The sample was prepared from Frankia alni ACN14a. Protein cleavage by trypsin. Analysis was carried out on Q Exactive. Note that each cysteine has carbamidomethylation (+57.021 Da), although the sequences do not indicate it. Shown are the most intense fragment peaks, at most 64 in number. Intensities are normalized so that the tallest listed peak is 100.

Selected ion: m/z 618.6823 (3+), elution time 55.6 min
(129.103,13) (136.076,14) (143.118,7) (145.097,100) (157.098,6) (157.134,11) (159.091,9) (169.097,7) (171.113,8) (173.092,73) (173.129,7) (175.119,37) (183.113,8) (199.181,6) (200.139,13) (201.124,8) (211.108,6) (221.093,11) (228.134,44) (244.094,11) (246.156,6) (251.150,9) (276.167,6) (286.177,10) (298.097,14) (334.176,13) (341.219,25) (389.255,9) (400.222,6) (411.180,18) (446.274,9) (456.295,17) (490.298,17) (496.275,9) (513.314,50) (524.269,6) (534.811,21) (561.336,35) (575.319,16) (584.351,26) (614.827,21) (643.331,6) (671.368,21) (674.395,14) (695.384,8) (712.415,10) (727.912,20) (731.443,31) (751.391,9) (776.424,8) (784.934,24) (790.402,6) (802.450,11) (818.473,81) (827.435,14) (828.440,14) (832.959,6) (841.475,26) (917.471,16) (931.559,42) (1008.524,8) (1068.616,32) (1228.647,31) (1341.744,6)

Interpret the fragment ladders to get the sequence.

Given a precursor m/z of 618.6823 and a charge of 3+, the neutral mass equals 1853.025 Da.

The y-ion series, read from the C-terminus, with a start of 19.018 (water plus a proton):
y1 175.119: +156.101 = R
y2 276.167: +101.048 = T
y3 389.255: +113.088 = L/I
y4 490.298: +101.043 = T
y5 561.336: +71.038 = A
y7 731.443: +170.107 = possibly A + V, or G + L/I (order not shown)
y8 818.473: +87.030 = S
y9 931.559: +113.086 = L/I
y10 1068.616: +137.057 = H
y11 1228.647: +160.031 = C(+57.02)
y12 1341.744: +113.097 = L/I
Between the last y ion and the whole peptide (MH+): 512.29 = a stretch that the mass alone does not identify

Take a proton (1.007) as the start and read the b series from the N-terminus:
b2 173.092: +172.085 = possibly A + T (order not shown)
b3 286.177: +113.085 = L/I
b4 400.222: +114.045 = N

b 400.222 plus y 1341.744 differs from the neutral mass plus two protons by 113.07 = L/I

Result: [172.085]LNLLCHLS[170.107]ATLTR, incomplete where a mass is shown. Any L could be I.

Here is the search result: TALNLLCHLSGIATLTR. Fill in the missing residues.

172.085: TA, 172.085 by calculation
170.107: GI, 170.106 by calculation
Whole peptide: calculated 1853.019 Da, measured 1853.025.

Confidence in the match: 0.99
Peak identities: a_2 (145.097); y_8 (818.473); b_2 (173.092); internal-LN (228.134); y_9 (931.559); y_1 (175.119); y_5 (561.336); y_10 (1068.616); y_11 (1228.647); y_7 (731.443); y_15^2 (841.475); internal-LNL (341.219); y_14^2 (784.934); y_11^2 (614.827); y_12^2 (671.368); y_10^2 (534.811); y_13^2 (727.912); internal-LCH (411.180); y_4 (490.298); internal-CH (298.097); internal-LN-CO (200.139); b_3 (286.177); b_5-NH3 (496.275); y_3 (389.255); internal-HL (251.150); y_14-NH3^2 (776.424); internal-GI (171.113); internal-LS-H2O (183.113); internal-LS (201.124); internal-LS-CO (173.129); internal-GI-CO (143.118); internal-LLCH (524.269); y_2 (276.167); y_12 (1341.744); b_4 (400.222); y_15-NH3^2 (832.959)